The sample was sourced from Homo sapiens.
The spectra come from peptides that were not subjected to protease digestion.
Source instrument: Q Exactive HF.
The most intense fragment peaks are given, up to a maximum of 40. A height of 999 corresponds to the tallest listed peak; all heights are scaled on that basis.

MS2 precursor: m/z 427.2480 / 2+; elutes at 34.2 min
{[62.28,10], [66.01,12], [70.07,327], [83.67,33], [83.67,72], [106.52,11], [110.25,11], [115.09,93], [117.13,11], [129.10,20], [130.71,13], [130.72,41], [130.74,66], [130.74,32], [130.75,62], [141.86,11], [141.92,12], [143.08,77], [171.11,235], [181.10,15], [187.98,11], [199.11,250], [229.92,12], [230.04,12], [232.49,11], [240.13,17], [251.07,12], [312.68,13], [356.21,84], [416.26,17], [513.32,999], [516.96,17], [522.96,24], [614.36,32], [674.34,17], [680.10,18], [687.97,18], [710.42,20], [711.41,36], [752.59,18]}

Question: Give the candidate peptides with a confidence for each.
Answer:
- AAPTPGRAL (0.99)

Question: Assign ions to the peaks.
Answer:
513.32	y5+
70.07	immonium P
199.11	internal-PT
171.11	internal-PT-CO
115.09	a2+
356.21	y7++
143.08	b2+
711.41	y7+
614.36	y6+
416.26	y4+
240.13	b3+
181.10	internal-PT-H2O

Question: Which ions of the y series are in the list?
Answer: y4, y5, y6 and y7.

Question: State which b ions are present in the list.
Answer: b2 and b3.

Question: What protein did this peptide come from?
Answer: SH3 and PX domain-containing protein 2B (SH3PXD2B, A1X283), residues 790 to 798.

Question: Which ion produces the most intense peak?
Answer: That peak, m/z 513.32, is y5+: the last 5 residues (PGRAL), charge 1+.